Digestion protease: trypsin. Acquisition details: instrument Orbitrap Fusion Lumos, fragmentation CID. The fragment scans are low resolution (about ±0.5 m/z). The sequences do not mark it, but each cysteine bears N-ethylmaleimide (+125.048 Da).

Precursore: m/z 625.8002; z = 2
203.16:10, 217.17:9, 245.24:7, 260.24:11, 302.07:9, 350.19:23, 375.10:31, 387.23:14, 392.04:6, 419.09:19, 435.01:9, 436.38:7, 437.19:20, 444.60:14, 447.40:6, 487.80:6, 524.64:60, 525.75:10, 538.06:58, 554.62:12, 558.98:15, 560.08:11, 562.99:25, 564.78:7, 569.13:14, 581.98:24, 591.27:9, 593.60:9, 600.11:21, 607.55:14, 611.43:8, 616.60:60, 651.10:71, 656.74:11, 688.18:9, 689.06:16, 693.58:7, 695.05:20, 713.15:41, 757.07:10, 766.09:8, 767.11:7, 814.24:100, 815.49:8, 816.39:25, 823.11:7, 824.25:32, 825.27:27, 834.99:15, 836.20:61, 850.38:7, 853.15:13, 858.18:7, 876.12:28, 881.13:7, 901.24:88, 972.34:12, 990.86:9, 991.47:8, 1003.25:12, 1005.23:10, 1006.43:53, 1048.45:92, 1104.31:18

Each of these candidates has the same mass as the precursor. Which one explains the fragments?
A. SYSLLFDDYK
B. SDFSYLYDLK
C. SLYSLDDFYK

Answer: B
The number of matched b and y ions is 3 for A, 17 for B and 5 for C.

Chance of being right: 99%
Peak assignments:
- 260.24: y2
- 375.10: y3
- 538.06: y4
- 651.10: y5
- 814.24: y6
- 901.24: y7
- 1048.45: y8
- 524.64: y8++
- 203.16: b2
- 350.19: b3
- 437.19: b4
- 600.11: b5
- 713.15: b6
- 876.12: b7
- 991.47: b8
- 1104.31: b9
- 419.09: b4-H2O
- 695.05: b6-H2O
- 858.18: b7-H2O
- 616.60: parent-H2O++